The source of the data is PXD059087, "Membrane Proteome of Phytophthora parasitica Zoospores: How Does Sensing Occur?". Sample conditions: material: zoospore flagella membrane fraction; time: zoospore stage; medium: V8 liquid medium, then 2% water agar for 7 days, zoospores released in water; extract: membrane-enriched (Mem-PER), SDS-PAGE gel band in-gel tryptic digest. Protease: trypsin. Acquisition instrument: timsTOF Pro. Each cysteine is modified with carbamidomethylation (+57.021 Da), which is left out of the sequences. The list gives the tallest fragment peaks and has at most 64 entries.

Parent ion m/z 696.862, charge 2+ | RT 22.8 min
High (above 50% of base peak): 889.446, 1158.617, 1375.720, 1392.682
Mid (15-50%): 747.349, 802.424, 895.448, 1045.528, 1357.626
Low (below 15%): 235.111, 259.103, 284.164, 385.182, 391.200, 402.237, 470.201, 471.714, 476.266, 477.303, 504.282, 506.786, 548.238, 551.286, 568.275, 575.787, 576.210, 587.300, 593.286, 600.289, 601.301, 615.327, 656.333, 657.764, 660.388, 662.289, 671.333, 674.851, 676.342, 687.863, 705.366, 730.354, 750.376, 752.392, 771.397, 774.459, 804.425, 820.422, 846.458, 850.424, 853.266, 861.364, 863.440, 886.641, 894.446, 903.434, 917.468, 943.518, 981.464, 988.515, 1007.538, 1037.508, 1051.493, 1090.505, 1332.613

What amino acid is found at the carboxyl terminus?
Glutamate, E.

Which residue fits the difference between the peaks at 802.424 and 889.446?
The gap comes to 87.022. The residue that fits is serine (S), residue mass 87.032.

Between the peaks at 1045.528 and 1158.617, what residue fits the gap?
A gap of 113.089 fits leucine or isoleucine (L/I), residue mass 113.084.

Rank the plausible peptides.
1. YALGVSNPSSLRE | 99%

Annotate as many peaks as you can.
y9 (988.515); y10 (1045.528); y11 (1158.617); y12^2 (615.327); b2 (235.111); b5 (504.282); b7 (705.366); b8 (802.424); b9 (889.446); y6-17 (671.333); precursor-18^2 (687.863)

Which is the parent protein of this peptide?
Cell division control protein 48 (AM587_10011467, W2I822), residues 449 to 461; the same sequence is also encoded elsewhere (other genes: 1).

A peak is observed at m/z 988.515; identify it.
Ion: y9. m/z: 988.515. Corresponds to the last 9 residues (VSNPSSLRE), charge 1+.

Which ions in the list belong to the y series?
y9, y10, y11 and y12.

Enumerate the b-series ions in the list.
b2, b5, b7, b8 and b9.